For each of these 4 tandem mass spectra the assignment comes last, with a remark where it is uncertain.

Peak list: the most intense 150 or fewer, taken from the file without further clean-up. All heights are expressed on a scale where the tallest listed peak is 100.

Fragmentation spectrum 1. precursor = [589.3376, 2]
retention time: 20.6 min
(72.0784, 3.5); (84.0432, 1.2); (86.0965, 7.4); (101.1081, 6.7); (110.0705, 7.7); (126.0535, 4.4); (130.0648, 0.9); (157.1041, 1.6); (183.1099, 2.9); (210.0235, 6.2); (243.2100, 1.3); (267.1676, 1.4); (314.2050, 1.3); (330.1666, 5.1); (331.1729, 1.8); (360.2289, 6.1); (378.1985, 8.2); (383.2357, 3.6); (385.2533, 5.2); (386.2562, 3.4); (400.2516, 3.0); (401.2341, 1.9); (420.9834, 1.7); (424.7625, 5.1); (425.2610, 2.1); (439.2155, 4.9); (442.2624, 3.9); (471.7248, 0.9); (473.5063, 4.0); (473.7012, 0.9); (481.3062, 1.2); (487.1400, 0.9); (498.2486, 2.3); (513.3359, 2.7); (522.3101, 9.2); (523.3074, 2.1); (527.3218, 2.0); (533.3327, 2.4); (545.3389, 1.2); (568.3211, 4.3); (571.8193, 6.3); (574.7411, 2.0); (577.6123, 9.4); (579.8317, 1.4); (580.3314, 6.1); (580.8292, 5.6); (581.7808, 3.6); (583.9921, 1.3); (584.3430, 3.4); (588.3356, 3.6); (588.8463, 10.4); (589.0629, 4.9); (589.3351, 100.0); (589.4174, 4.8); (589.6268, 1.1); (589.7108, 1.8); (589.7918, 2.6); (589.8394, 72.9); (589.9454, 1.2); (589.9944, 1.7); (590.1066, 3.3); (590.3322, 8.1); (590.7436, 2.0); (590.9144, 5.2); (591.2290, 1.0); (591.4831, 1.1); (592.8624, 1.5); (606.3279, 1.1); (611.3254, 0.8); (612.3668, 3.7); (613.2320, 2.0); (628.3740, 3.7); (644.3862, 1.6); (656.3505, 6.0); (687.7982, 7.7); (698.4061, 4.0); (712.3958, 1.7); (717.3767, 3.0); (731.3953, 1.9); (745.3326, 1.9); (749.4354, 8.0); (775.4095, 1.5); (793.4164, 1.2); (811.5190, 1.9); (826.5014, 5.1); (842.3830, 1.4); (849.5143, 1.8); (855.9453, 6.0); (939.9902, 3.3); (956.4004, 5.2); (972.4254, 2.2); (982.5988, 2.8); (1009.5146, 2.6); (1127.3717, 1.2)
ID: ESLVNLHLPR
Reliability: 90%
Lower-ranked matches: n/a
Peak annotations: imm V 72.0784, imm E-H2O 84.0432, imm L/I 86.0965, imm H 110.0705, b3 330.1666, b3 13C 331.1729, y3 385.2533, y7 2+ 424.7625, y7 2+ 13C 425.2610, y8 2+ 481.3062, y4 522.3101, parent-H2O 2+ 580.3314, parent-H2O 2+ 13C 580.8292, parent 2+ 589.3351, b6 656.3505, y6 749.4354, b7-H2O 775.4095, b7 793.4164

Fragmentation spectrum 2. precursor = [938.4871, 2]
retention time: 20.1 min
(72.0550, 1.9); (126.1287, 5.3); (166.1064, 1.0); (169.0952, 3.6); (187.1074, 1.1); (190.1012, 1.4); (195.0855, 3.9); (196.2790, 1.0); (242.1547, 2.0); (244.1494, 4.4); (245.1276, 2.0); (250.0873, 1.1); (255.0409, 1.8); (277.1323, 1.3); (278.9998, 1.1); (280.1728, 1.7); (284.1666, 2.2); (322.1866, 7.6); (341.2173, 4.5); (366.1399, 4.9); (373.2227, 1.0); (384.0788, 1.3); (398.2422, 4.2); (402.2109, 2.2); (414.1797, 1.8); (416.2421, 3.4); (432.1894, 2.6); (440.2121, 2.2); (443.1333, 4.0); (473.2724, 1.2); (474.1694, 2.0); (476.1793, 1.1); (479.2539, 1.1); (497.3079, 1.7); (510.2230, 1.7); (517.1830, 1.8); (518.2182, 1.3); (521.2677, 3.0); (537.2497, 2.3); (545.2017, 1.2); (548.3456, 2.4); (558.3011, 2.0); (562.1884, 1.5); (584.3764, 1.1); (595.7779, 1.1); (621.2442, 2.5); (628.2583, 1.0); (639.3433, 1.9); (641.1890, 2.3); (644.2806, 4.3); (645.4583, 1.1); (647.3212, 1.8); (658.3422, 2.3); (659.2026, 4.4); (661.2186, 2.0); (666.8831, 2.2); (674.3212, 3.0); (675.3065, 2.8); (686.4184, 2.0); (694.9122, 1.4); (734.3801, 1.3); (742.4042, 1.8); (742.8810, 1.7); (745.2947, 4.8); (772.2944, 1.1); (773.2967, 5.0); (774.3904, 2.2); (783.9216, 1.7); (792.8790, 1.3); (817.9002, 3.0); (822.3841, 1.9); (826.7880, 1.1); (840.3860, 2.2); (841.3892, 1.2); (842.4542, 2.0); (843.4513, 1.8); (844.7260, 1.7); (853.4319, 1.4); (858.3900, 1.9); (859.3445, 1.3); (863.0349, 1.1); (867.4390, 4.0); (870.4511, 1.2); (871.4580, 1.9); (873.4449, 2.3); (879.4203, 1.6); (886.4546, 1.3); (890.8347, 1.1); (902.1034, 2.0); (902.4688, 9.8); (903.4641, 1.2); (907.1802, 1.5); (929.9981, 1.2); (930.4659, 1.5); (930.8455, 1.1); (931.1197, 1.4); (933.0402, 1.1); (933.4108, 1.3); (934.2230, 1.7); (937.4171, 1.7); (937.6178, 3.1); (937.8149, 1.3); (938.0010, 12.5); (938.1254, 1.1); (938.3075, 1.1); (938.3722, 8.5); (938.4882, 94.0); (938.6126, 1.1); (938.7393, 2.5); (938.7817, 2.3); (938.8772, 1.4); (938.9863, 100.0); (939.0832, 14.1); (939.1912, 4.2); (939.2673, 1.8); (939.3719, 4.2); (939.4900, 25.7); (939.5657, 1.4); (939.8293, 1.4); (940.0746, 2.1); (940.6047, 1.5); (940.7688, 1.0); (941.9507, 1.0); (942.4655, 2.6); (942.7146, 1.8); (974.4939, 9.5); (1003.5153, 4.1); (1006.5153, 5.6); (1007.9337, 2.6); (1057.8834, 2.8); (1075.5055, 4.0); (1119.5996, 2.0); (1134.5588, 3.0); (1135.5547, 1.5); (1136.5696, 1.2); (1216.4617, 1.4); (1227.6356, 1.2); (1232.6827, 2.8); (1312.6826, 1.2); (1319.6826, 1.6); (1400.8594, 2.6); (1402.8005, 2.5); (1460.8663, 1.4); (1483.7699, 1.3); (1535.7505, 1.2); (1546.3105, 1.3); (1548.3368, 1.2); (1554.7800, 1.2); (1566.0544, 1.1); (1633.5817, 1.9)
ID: ANQC[+57.0215]AVLIYTSGTVGPPK
Reliability: 90%
Lower-ranked matches: n/a
Peak annotations: y3 341.2173, y4 398.2422, b4 474.1694, y5 497.3079, b6 644.2806, y8 742.4042, a8 842.4542, a8 13C 843.4513, b8-NH3 853.4319, b8 870.4511, parent 2+ 938.4882, y10 1006.5153, y11 1119.5996, b10 1134.5588, b10 13C 1135.5547, y12 1232.6827, y14 1402.8005, b15 1535.7505
Further peaks fit a co-eluting peptide: AAVSVEGKMTPPLTGDFR/2 at m/z 938.49, with y2 322.1866, b9 873.4449, y8 902.4688, b10 974.4939, y9 1003.5153, y12 1319.6826, b16 1554.7800

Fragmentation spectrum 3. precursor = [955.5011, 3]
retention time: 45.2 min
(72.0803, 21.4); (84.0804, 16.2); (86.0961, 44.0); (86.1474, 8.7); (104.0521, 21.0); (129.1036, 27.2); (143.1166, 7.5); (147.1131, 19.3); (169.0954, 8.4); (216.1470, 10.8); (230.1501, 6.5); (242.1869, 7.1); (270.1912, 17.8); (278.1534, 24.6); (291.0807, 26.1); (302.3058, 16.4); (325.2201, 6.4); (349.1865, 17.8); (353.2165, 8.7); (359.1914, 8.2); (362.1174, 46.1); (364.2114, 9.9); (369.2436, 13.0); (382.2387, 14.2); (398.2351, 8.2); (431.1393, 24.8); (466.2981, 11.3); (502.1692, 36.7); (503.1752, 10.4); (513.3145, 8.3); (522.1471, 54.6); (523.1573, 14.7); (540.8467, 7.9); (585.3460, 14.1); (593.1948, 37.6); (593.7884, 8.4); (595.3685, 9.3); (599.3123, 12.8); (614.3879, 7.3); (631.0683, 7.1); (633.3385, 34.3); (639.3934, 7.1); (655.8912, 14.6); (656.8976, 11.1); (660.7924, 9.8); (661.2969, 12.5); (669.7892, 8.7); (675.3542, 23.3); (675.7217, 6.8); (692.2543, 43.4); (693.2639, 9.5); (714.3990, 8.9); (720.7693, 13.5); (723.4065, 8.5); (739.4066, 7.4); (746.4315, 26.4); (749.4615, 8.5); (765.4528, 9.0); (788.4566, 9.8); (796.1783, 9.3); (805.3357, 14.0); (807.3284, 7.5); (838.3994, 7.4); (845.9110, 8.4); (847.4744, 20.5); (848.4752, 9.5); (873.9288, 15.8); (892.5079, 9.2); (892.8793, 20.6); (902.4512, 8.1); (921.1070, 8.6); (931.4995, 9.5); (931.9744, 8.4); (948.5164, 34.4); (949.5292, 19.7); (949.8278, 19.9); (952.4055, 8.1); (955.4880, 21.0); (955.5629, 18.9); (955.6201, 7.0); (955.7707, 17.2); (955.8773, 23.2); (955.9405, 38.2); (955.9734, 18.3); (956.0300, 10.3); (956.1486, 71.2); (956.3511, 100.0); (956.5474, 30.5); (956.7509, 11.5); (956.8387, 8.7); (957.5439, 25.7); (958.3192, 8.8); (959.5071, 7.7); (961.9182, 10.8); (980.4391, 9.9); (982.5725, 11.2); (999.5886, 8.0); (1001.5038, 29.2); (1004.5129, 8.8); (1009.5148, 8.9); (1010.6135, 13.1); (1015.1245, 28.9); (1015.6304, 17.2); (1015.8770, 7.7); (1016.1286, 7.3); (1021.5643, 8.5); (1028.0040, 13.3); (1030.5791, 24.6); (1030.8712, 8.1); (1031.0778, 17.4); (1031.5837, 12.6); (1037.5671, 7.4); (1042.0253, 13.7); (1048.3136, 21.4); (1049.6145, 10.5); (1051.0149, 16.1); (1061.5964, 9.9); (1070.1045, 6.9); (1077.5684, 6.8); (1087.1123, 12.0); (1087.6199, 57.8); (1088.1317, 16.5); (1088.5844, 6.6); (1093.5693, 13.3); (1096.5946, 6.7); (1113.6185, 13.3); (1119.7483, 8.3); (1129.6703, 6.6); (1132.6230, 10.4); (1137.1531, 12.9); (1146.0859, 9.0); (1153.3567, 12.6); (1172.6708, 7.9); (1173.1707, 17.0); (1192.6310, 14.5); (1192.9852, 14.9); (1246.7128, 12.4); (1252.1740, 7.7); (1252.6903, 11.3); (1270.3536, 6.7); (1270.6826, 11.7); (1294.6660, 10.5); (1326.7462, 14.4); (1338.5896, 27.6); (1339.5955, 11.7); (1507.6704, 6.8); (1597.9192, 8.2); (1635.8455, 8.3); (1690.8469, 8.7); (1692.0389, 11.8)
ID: unknown

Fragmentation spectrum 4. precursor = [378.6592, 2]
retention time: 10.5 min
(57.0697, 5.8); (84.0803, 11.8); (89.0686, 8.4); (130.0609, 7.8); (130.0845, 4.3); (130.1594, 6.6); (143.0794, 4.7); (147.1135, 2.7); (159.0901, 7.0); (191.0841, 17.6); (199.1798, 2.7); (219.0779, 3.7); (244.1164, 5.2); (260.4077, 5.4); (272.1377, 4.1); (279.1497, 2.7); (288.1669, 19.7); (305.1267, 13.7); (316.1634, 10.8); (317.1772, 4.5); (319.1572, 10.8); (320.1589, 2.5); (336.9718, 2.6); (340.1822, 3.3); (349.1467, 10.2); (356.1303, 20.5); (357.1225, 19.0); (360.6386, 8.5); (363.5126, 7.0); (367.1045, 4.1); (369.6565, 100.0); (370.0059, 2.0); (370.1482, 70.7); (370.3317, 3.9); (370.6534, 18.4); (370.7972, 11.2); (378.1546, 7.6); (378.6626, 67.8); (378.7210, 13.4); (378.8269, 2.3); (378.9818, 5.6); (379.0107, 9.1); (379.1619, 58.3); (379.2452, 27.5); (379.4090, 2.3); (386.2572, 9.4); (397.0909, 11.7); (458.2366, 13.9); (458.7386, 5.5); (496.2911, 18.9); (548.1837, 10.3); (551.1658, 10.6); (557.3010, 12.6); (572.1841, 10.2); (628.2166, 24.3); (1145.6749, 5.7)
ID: none found

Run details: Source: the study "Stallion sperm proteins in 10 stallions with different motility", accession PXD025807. Taxon: Equus caballus. Proteins were subjected to digestion with trypsin. The technique used to fragment the peptides was CID.